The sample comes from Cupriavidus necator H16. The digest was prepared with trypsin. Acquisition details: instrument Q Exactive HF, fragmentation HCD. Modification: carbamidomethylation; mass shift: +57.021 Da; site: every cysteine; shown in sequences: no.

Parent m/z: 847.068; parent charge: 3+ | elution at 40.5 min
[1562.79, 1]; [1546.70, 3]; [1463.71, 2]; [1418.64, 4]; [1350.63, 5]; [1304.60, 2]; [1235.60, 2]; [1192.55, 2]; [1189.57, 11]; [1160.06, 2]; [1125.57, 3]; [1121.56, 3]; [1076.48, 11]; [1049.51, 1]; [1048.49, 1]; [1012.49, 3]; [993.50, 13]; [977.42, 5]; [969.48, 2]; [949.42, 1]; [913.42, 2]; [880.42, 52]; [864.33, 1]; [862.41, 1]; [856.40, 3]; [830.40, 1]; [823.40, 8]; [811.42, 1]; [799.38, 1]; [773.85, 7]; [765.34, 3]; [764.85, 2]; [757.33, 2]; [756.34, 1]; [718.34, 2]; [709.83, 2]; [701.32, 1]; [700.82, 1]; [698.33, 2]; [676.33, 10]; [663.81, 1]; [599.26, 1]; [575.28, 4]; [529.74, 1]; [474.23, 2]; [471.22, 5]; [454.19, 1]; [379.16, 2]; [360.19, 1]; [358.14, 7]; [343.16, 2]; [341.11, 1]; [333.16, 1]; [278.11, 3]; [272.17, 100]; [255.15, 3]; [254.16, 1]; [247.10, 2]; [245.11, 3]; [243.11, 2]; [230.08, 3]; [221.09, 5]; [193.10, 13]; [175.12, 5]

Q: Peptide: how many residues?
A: 24 residues long.

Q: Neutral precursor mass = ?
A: It is 2538.182 Da, since (m/z − 1.00728) × 3 gives that value.

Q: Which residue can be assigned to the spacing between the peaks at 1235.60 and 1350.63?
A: Peak-to-peak difference 115.03; matches asparagine (N) with deamidation, residue mass 115.03.

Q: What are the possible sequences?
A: {"GYGTGGSM(+15.99)HIVIN(+0.98)NQIGFTTSDPR": "secure, 98%"}

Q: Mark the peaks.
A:
- y2, 272.17
- y8, 880.42
- a2, 193.10
- y9, 993.50
- b12, 1189.57
- b11, 1076.48
- y6, 676.33
- y7, 823.40
- internal N(+0.98)NQ, 358.14
- b15++, 773.85
- b10, 977.42
- y1, 175.12
- b2, 221.09
- y12, 1350.63
- internal IN(+0.98)NQ, 471.22
- y5, 575.28
- b14, 1418.64
- b15-NH3++, 765.34
- b11-CH4SO, 1012.49
- y10, 1121.56
- internal N(+0.98)N, 230.08
- b12-CH4SO, 1125.57
- b3, 278.11
- y2-NH3, 255.15
- b15, 1546.70
- y11, 1235.60
- y13, 1463.71
- b15-H2O++, 764.85
- b13, 1304.60
- b4, 379.16
- b14++, 709.83
- b10-CH4SO, 913.42
- y4, 474.23
- y22++, 1160.06
- internal NQ, 243.11
- internal IN(+0.98)N, 343.16
- b14-NH3++, 701.32
- b11-H2O++, 529.74
- y2-H2O, 254.16
- y14, 1562.79
- b9, 864.33
- a10, 949.42
- y8-H2O, 862.41
- a11, 1048.49
- b16++, 830.40
- b14-H2O++, 700.82

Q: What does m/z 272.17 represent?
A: The ion observed at m/z 272.17 is y2. It represents the last 2 residues (PR), charge 1+.

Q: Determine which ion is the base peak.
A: m/z 272.17 represents y2, namely the last 2 residues (PR), charge 1+.

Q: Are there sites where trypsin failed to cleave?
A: Missed sites: 0.